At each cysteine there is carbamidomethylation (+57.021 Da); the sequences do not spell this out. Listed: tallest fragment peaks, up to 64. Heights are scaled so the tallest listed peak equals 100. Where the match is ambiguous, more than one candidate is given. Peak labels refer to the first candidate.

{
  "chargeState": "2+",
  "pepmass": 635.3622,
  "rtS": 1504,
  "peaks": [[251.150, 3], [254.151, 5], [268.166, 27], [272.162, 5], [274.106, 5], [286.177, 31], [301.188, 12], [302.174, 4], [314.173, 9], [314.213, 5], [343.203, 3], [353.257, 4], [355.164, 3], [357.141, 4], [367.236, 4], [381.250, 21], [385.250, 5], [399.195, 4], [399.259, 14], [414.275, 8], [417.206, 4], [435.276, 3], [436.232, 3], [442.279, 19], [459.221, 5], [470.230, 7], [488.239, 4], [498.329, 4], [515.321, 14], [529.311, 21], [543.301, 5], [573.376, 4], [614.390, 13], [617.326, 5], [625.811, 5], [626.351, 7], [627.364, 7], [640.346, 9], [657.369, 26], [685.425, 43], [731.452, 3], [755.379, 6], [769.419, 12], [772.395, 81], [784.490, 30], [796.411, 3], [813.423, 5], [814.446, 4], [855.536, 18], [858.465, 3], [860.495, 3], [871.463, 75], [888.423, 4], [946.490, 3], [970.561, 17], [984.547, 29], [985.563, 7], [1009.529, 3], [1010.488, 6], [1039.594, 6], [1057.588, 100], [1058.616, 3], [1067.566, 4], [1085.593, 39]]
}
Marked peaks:
ion	m/z
y4	442.279
y5 +S	529.311
y6 +Q	657.369
y7 +D	772.395
y8 +V	871.463
y8^2+	436.232
y9 +L	984.547
y10 +T	1085.593
y10^2+	543.301
b3 +AIT	286.177
b4 +L	399.259
b5 +V	498.329
y6-17	640.346
b3-18	268.166
b4-18	381.250
precursor-18^2+	626.351
Likeliest peptide: AITLVDQSPLGR, probability 0.99
Molecular formula: C55H96N16O18
Calculated monoisotopic mass: 1268.7089 Da
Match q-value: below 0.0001
From protein: UvrABC system protein A (uvrA, Q1D9R5)
Residues: 663-674
Protein's organism: Myxococcus xanthus

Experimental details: The biological material was derived from Myxococcus xanthus DK 1622. The study asks how the phosphorylated single-domain response regulator EpsW activates exopolysaccharide biosynthesis in Myxococcus xanthus. It compares whole-cell proteomes of an epsW deletion mutant and wild type, and uses MiniTurbo proximity labelling (mTurbo-EpsW versus an sfGFP-mTurbo control) in wild type, difE and difD difG mutant backgrounds to find EpsW interaction partners. Conditions of this sample: strain: DK1622 background; material: cells. Enzyme used for proteolysis: trypsin. Instrument = Orbitrap Exploris 480; fragmentation = HCD.